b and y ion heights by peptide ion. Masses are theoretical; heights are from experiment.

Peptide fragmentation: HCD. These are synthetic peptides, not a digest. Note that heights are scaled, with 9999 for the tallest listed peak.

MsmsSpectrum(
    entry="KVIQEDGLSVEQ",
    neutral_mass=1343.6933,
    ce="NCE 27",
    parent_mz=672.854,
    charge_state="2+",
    peak_list={147.076: (9999, "y1"), 1069.589: (4892, "b10"), 276.119: (4467, "y2"), 1198.631: (3935, "b11"), 883.488: (3403, "b8"), 970.520: (3403, "b9"), 713.383: (1064, "b6"), 341.255: (958, "b3"), 462.219: (958, "y4"), 375.187: (851, "y3"), 485.764: (745, "b9²⁺"), 469.313: (638, "b4"), 598.356: (638, "b5"), 770.404: (532, "b7"), 599.819: (425, "b11²⁺"), 228.171: (319, "b2"), 1004.453: (319, "y9"), 535.298: (213, "b10²⁺"), 632.325: (213, "y6"), 876.395: (213, "y8")}
)

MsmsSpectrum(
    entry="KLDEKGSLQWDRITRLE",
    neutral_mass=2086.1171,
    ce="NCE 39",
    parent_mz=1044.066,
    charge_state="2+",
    peak_list={865.963: (9999, "y14²⁺"), 801.442: (6523, "y13²⁺"), 787.478: (5435, "y6"), 357.213: (3697, "b3"), 614.351: (3261, "b5"), 518.293: (3044, "y4"), 631.377: (2826, "y5"), 980.018: (2391, "y16²⁺"), 923.476: (2173, "y15²⁺"), 486.256: (1957, "b4"), 417.246: (1739, "y3"), 737.394: (1522, "y12²⁺"), 913.997: (1522, "b15²⁺"), 1456.754: (1522, "b12"), 242.186: (1304, "b2"), 671.372: (1087, "b6"), 871.488: (1087, "b8"), 970.539: (1087, "b16²⁺"), 148.060: (870, "y1"), 261.145: (870, "y2"), 758.404: (870, "b7"), 999.547: (870, "b9"), 1300.653: (870, "b11"), 728.881: (652, "b12²⁺"), 1185.626: (652, "b10"), 708.883: (435, "y11²⁺")}
)

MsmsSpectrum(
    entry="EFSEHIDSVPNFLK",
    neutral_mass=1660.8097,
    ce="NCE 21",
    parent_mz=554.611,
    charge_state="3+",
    peak_list={618.361: (9999, "y5"), 309.684: (4099, "y5²⁺"), 693.357: (2300, "y12²⁺"), 585.319: (300, "y10²⁺"), 277.118: (200, "b2"), 521.308: (200, "y4"), 649.841: (200, "y11²⁺"), 766.891: (200, "y13²⁺"), 804.461: (200, "y7"), 919.488: (200, "y8"), 359.218: (100, "y6²⁺"), 717.429: (100, "y6"), 945.395: (100, "b8")}
)

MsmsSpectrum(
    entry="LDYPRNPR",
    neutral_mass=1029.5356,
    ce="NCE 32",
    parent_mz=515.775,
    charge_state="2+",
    peak_list={401.720: (9999, "y6²⁺"), 175.119: (700, "y1"), 229.118: (600, "b2"), 320.188: (400, "y5²⁺"), 272.172: (300, "y2"), 759.378: (300, "b6"), 386.215: (200, "y3"), 459.233: (200, "y7²⁺"), 639.369: (200, "y5"), 856.431: (100, "b7")}
)